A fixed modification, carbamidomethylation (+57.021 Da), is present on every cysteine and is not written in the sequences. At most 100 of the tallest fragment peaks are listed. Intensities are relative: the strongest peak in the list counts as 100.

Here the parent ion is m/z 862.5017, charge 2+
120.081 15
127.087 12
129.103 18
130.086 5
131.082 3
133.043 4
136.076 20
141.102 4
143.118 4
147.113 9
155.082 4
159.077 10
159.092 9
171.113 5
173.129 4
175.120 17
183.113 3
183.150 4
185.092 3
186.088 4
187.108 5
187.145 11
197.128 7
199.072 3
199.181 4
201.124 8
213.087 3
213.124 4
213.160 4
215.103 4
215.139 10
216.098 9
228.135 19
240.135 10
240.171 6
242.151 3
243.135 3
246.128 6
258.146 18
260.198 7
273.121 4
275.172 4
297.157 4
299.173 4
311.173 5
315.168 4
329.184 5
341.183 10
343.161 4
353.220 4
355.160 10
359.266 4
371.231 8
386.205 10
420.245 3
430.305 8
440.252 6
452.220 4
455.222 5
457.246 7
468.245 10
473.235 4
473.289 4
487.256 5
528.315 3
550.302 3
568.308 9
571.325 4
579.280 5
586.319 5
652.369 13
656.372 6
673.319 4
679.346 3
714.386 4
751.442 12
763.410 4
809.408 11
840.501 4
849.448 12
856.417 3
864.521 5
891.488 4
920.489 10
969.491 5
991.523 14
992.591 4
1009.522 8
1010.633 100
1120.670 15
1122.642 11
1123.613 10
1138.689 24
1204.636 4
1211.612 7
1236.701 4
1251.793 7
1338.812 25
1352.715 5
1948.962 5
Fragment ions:
147.113  y1 +K
260.198  y2 +L
359.266  y3 +V
430.305  y4 +A
1010.633  y9
1138.689  y10 +Q
1338.812  y12 +SL
159.077  b2 +SA
258.146  b3 +V
386.205  b4 +Q
473.235  b5 +S
586.319  b6 +L
714.386  b7 +Q
129.103  y1-H2O
130.086  y1-NH3
1120.670  y10-H2O
240.135  b3-H2O
455.222  b5-H2O
568.308  b6-H2O
131.082  a2
297.157  internal VQS-H2O
299.173  internal AVQ
311.173  internal QSL-H2O
315.168  internal VQS
329.184  internal QSL
355.160  internal QPE
468.245  internal LQPE
652.369  internal PEQLLA
What it could be:
  SAVQSLQPEQLLAVLK (confidence 0.99)
Formula: C77H134N20O24 | Mass error: +0.5 ppm | Explained intensity: 43% | Bonds covered: 10 of 15 | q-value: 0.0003 | Protein's organism: Enterobacter cloacae

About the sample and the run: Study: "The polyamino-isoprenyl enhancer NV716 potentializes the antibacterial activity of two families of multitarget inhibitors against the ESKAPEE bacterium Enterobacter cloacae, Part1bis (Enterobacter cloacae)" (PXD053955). Sample species: Enterobacter cloacae. Conditions of this sample: strain: ATCC 23355; material: cell lysate; extract: streptavidin enrichment of click-labelled proteins. Digested with trypsin. Instrument: Q Exactive Plus. The peak lists were processed by MaxQuant, which moves fragments of known charge to their 1+ m/z.